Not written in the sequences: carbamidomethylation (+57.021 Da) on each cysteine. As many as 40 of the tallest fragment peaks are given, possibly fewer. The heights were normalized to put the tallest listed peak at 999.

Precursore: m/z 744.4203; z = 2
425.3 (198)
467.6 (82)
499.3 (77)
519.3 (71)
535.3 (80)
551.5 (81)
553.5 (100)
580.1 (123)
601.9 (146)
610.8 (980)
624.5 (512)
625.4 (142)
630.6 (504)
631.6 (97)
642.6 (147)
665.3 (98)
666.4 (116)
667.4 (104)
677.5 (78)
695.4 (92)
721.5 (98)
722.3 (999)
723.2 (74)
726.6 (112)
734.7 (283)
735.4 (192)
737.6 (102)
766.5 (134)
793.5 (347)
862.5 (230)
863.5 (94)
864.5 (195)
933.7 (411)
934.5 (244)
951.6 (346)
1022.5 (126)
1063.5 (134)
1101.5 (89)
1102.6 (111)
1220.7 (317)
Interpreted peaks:
425.3 → y3 +PFR[Label:13C(6)]
722.3 → y6 +PSL
793.5 → y7 +A
864.5 → y8 +A
951.6 → y9 +S
1022.5 → y10 +A
1220.7 → y12 +PT
610.8 → y12^2
624.5 → b7
695.4 → b8 +A
766.5 → b9 +A
1063.5 → b12 +PSL
519.3 → b6-18
677.5 → b8-18
735.4 → prec-18^2
723.2 → y6 iso1
Possible identities:
#1 GPLPTASAAPSLPFR[Label:13C(6)]: 99%
Modified residues: a heavy SILAC label on R15
Formula: C62[13C]6H108N18O19
Theoretical neutral mass: 1486.8239 Da
Error: +1.4 ppm
Intensity explained: 57%
Cleavages seen: 7 of 14
Organism: Mus musculus

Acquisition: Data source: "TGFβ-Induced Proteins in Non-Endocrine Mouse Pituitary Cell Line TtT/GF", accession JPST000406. Organism: Mus musculus. Recorded for this sample: strain: TtT/GF; material: cultured cells; silac mix: vehicle (light) and TGFβ (heavy); fraction: fraction 24. The digesting enzyme was trypsin. Data acquired on LTQ Orbitrap. Fragment m/z values are accurate only to about 0.5.